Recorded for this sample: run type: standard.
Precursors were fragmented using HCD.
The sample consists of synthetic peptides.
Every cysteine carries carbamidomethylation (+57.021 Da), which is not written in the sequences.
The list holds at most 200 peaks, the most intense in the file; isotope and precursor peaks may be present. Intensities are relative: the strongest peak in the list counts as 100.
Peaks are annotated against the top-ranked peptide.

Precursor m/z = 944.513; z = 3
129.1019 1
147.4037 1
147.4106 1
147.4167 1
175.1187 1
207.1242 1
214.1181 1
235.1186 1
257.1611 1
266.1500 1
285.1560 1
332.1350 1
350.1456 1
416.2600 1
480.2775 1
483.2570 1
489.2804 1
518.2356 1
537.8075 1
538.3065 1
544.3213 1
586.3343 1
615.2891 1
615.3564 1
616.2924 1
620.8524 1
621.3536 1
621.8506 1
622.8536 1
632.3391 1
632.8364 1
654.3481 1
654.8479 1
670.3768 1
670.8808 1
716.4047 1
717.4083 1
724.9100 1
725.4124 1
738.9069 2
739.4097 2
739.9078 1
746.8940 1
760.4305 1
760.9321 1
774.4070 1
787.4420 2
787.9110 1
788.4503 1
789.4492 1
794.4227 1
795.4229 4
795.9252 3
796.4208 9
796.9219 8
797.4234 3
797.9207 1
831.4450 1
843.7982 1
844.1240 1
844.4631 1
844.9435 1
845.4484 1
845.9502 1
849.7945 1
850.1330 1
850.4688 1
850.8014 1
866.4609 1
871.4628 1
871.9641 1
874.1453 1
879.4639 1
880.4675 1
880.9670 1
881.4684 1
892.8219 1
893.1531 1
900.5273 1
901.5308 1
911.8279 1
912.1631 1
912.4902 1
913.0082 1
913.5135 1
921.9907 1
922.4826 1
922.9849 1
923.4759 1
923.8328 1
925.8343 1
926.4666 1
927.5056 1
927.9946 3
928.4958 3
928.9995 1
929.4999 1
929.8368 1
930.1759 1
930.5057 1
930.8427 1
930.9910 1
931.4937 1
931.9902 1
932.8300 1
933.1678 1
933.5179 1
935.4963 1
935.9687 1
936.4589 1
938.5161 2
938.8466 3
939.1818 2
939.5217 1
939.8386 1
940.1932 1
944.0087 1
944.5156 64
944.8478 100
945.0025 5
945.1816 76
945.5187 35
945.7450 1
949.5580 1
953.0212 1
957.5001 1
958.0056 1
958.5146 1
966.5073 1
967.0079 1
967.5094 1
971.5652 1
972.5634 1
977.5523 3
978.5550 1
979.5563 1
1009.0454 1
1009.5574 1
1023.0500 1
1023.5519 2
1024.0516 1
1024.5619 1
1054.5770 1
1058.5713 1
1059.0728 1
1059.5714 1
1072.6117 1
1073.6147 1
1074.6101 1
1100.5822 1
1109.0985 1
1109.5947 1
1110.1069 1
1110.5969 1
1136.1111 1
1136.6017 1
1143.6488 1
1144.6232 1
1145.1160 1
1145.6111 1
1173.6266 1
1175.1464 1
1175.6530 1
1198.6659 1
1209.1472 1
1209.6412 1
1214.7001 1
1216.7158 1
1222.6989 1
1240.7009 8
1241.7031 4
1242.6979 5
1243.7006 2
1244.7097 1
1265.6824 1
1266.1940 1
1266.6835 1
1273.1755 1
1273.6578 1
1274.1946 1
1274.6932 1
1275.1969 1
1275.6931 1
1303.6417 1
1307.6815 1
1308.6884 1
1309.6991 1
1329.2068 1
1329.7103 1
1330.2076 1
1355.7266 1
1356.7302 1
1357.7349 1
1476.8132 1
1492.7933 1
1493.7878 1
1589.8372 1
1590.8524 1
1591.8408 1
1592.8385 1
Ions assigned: y1 at 175.12, y3 at 416.26, y5 at 544.32, y6 at 615.36, y7 at 716.40, y8 at 787.44, y9 at 900.53, y10 at 971.57, y11 at 1072.61, y12 at 1143.65, y13 at 1240.70, y13^2 at 620.85, y14 at 1355.73, y15 at 1492.79, y15^2 at 746.89, y16 at 1589.84, y16^2 at 795.42, y18^2 at 879.46, y19^2 at 927.99, y23^2 at 1175.15, y25^2 at 1274.19, b3 at 214.12, b4 at 285.16, b6 at 483.26, b10 at 977.55, b10^2 at 489.28, b11^2 at 537.81, b12^2 at 586.33, b13 at 1242.70, b14^2 at 670.38, b15 at 1476.81, b15^2 at 738.91, b16 at 1591.84, b16^2 at 796.42, b17^2 at 844.94, b18^2 at 880.47, b19^2 at 930.99, b20^2 at 966.51, b21^2 at 1023.05, b22^2 at 1058.57, b23^2 at 1109.10, b24^2 at 1144.62, b28^2 at 1329.21, y13-18 at 1222.70, y25-17^2 at 1265.68, y27-17^2 at 1329.71, b10-18^2 at 480.28, b16-17^2 at 787.91, b18-18^2 at 871.46, b19-18^2 at 921.99, b20-18^2 at 957.50, b23-17^2 at 1100.58, a2 at 129.10, a4 at 257.16, a10 at 949.56, a13 at 1214.70, prec-18^3 at 938.52, prec^3 at 944.52, int. PH-28 at 207.12, int. PH at 235.12, int. PPA at 266.15, int. PHD at 350.15, int. PAPHD at 518.24, int. PPAPHD at 615.29, b11^2 iso1 at 538.31, int. PPAPHD iso1 at 616.29, y13^2 iso1 at 621.35, b14^2 iso1 at 670.88, y7 iso1 at 717.41, b15^2 iso1 at 739.41, b15^2 iso2 at 739.91, y8 iso1 at 788.45, y8 iso2 at 789.45, y16^2 iso1 at 795.93, b16^2 iso1 at 796.92, b16^2 iso2 at 797.42, b16^2 iso3 at 797.92, b17^2 iso1 at 845.45, b17^2 iso2 at 845.95, b18-18^2 iso1 at 871.96, b18^2 iso1 at 880.97, b18^2 iso2 at 881.47, y9 iso1 at 901.53, y19^2 iso1 at 928.50, y19^2 iso2 at 929.00, y19^2 iso3 at 929.50, b19^2 iso1 at 931.49, b19^2 iso2 at 931.99, prec-18^3 iso1 at 938.85, prec-18^3 iso2 at 939.18, prec-18^3 iso3 at 939.52, prec^3 iso1 at 944.85, prec^3 iso2 at 945.18, prec^3 iso3 at 945.52, b20-18^2 iso1 at 958.01, b20-18^2 iso2 at 958.51, b20^2 iso1 at 967.01, b20^2 iso2 at 967.51, y10 iso1 at 972.56, b10 iso1 at 978.56, b10 iso2 at 979.56, b21^2 iso1 at 1023.55, b21^2 iso2 at 1024.05, b21^2 iso3 at 1024.56, b22^2 iso1 at 1059.07, b22^2 iso2 at 1059.57, y11 iso1 at 1073.61, y11 iso2 at 1074.61, b24^2 iso1 at 1145.12, b24^2 iso2 at 1145.61, y23^2 iso1 at 1175.65, y13 iso1 at 1241.70, b13 iso1 at 1243.70, b13 iso2 at 1244.71, y25-17^2 iso1 at 1266.19, y25^2 iso1 at 1274.69, y25^2 iso2 at 1275.20, y25^2 iso3 at 1275.69, y27-17^2 iso1 at 1330.21, y14 iso1 at 1356.73, y14 iso2 at 1357.73, y15 iso1 at 1493.79, y16 iso1 at 1590.85, b16 iso1 at 1592.84
Candidate: VGGAPTPRLQPPAPHDPATALATAGAQLR (99%)
PTMs: none
Monoisotopic mass: 2830.5202 Da
Matched intensity: 94%
Backbone bonds with an ion: 20 of 28
Observed mass: 2830.517 Da